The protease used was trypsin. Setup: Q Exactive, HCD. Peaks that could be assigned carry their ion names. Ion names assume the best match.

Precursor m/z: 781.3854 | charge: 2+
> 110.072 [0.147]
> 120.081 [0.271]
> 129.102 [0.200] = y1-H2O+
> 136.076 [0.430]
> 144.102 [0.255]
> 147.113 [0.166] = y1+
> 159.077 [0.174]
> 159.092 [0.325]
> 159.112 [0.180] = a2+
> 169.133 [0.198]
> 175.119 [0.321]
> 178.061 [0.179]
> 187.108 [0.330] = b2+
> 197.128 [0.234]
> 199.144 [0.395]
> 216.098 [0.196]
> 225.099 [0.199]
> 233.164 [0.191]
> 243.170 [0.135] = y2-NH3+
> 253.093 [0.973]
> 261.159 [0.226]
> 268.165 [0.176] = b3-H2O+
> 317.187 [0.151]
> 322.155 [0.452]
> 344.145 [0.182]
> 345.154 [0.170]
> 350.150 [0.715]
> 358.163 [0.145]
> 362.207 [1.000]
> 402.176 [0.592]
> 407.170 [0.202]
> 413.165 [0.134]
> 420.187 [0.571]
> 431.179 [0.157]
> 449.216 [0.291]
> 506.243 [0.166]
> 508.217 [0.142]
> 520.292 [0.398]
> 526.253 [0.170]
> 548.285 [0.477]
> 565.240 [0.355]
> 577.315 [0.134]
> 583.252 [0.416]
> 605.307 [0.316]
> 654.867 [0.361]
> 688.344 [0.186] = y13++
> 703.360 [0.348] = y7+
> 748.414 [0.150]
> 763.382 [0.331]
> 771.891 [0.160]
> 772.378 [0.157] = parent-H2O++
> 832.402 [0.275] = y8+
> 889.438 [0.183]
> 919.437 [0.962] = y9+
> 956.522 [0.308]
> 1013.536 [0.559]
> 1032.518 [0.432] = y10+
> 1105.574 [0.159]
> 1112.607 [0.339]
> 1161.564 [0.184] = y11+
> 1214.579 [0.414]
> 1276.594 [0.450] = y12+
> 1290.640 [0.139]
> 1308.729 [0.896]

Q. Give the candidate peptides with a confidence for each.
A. VSVDELSEGEEAGIK, 0.99

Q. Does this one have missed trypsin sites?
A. No, none.